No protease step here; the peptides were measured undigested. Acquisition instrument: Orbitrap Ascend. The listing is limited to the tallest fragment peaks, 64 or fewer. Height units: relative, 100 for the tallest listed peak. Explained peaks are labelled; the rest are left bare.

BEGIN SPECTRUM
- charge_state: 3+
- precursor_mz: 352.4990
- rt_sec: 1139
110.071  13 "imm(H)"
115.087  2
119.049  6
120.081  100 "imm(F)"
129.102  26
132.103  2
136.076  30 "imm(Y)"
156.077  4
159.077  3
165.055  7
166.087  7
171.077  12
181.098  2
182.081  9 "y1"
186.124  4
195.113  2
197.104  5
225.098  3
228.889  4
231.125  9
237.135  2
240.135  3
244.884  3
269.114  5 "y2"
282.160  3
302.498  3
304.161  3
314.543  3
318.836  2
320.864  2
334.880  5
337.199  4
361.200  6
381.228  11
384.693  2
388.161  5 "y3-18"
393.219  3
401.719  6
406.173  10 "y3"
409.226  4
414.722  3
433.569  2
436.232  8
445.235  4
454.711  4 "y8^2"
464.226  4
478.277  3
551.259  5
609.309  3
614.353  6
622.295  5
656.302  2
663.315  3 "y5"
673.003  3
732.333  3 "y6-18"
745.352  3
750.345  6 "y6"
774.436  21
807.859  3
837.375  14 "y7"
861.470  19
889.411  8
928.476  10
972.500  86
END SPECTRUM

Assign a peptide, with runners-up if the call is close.
FASSEKHSY - confident, 99%

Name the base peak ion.
At m/z 120.081 the ion is imm(F), which denotes the immonium ion of phenylalanine.